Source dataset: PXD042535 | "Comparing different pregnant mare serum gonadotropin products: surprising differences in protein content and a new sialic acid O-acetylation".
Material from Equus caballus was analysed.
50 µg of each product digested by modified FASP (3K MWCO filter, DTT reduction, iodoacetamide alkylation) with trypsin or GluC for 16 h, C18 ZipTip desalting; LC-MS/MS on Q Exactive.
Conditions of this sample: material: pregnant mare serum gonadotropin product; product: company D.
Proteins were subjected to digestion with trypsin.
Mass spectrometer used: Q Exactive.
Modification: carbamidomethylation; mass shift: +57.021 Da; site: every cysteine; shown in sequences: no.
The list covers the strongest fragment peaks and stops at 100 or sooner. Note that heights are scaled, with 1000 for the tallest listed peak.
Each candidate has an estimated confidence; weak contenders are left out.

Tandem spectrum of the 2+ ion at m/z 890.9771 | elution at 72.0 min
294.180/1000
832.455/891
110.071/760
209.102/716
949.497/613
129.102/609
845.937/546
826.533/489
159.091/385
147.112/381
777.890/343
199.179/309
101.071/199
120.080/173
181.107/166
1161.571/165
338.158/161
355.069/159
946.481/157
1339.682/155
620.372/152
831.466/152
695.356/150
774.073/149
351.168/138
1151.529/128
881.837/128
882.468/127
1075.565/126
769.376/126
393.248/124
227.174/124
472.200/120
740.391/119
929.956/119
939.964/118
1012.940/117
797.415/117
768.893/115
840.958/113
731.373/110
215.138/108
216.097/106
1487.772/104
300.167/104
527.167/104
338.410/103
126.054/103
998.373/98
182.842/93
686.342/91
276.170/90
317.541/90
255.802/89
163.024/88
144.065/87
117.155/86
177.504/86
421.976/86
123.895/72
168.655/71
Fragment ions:
* 147.11 = y1
* 294.18 = y2
* 393.25 = y3
* 620.37 = y5
* 832.46 = y7
* 1075.57 = y9
* 1339.68 = y11
* 777.89 = y13^2
* 227.17 = b2
* 949.50 = b8
* 1161.57 = b10
* 1487.77 = b13
* 129.10 = y1-H2O
* 276.17 = y2-H2O
* 768.89 = y13-H2O^2
* 769.38 = y13-NH3^2
* 686.34 = b12-NH3^2
* 199.18 = a2
* 882.47 = precursor-NH3^2
* 101.07 = immonium Q
* 120.08 = immonium F
Assignment: ILQSTYKDPN[+0.9840]NLVFK (confident)
PTMs: deamidation on N10
Species: Equus caballus
Precursor neutral mass: 1779.940 Da
Order not shown by the fragments: Q3-S4, T5-Y6, K7-D8, P9-N10, N11-L12